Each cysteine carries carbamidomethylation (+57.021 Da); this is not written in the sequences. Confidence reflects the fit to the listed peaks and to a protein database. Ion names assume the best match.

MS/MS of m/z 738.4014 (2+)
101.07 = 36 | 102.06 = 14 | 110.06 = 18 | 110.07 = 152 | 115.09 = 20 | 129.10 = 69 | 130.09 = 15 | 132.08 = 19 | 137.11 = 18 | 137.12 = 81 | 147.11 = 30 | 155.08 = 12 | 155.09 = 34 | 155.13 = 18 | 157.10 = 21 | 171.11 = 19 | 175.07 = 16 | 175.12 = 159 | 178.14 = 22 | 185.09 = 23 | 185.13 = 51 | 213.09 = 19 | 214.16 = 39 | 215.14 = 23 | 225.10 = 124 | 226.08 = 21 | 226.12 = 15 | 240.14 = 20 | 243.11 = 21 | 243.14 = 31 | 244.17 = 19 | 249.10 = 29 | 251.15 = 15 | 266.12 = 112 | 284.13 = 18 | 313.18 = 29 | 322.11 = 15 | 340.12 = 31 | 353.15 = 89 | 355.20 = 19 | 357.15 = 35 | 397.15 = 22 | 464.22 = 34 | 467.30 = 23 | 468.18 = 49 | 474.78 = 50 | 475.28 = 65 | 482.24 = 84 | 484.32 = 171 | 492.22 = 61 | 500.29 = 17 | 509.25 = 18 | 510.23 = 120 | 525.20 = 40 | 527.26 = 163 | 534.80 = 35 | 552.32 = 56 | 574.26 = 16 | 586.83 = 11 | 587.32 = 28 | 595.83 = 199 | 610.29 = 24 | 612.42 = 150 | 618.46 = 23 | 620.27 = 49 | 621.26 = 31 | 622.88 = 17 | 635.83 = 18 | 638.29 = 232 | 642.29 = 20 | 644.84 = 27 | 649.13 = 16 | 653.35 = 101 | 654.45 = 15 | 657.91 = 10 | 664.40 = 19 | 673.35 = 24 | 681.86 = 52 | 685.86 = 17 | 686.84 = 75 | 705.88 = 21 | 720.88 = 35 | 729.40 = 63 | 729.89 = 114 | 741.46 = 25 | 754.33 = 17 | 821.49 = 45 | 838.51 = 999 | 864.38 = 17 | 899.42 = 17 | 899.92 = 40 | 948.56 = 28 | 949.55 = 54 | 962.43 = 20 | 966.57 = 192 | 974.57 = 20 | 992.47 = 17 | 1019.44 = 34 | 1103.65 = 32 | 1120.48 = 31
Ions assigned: 175.12 y1 +R | 484.32 y4 +PLV | 612.42 y5 +K | 741.46 y6 +E | 838.51 y7 +P | 966.57 y8 +Q | 552.32 y9^2+ +H | 595.83 y10^2+ +S | 653.35 y11^2+ +N(deam) | 681.86 y12^2+ +G | 171.11 b2 +LG | 510.23 b5 +N(deam)SH | 638.29 b6 +Q | 864.38 b8 +PE | 992.47 b9 +K | 467.30 y4-NH3 | 821.49 y7-NH3 | 948.56 y8-H2O | 949.55 y8-NH3 | 474.78 y8-H2O^2+ | 475.28 y8-NH3^2+ | 586.83 y10-H2O^2+ | 587.32 y10-NH3^2+ | 644.84 y11-NH3^2+ | 673.35 y12-NH3^2+ | 492.22 b5-H2O | 620.27 b6-H2O | 621.26 b6-NH3 | 482.24 a5 | 610.29 a6 | 729.40 precursor-H2O^2+ | 729.89 precursor-NH3^2+ | 225.10 int(SH) | 266.12 int(HQ) | 322.11 int(N(deam)SH-H2O) | 340.12 int(N(deam)SH) | 353.15 int(SHQ) | 468.18 int(N(deam)SHQ) | 664.40 int(PEKPLV) | 110.07 imm(H)
Top hit: LGN(deam)SHQPEKPLVR
P(correct): 0.99
Molecular formula: C64H106N20O20 | Theoretical neutral mass: 1474.7892 Da | Precursor mass error: -0.7 ppm | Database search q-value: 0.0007 | Source protein: Double-strand break repair protein MRE11 (MRE11, P49959) | Order not fixed by the main ion series: P10-V12

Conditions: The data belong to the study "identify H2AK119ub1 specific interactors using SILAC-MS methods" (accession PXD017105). This sample is of Homo sapiens origin. Sample conditions: strain: HEK293T; material: nuclear extract pull-down; extract: mononucleosome pull-down, in-gel digest; bait: H2AK119ub1 mononucleosome and unmodified H2A mononucleosome mixed. Protease: trypsin. Setup: Q Exactive, HCD.